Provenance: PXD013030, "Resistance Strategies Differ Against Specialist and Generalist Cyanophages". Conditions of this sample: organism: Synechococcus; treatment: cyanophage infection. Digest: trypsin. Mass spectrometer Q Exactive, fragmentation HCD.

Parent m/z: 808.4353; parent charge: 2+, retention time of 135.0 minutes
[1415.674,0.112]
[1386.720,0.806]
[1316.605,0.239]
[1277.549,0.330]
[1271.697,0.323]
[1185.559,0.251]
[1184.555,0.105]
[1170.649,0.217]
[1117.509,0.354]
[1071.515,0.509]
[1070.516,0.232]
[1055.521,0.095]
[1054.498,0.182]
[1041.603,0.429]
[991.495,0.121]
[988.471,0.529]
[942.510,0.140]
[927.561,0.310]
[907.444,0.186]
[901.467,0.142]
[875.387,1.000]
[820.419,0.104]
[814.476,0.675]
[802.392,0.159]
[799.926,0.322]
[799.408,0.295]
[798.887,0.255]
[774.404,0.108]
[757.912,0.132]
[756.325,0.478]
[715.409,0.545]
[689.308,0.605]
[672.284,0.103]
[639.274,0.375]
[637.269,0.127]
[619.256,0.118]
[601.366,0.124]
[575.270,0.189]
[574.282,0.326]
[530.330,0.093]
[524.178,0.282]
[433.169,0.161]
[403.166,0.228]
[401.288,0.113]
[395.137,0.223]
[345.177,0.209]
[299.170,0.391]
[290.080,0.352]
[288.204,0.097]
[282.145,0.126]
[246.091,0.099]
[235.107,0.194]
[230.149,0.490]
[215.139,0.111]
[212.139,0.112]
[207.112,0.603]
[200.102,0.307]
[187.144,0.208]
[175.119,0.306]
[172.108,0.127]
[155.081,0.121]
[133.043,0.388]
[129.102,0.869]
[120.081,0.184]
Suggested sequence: TKDTENLVNAELLR
Posterior probability: 0.99
Monoisotopic mass: 1614.8577 Da
Bond coverage: 13 of 13
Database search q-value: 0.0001
Observed mass: 1614.856 Da
Peak labels: y1 at 175.12, b2-H2O at 212.14, b2 at 230.15, y2 at 288.20, b3 at 345.18, y3 at 401.29, y4 at 530.33, b5 at 575.27, y5 at 601.37, b6-NH3 at 672.28, b6 at 689.31, y6 at 715.41, y13++ at 757.91, precursor-NH3++ at 799.93, b7 at 802.39, y7 at 814.48, b8 at 901.47, y8 at 927.56, y9 at 1041.60, y10 at 1170.65, y11 at 1271.70, y12 at 1386.72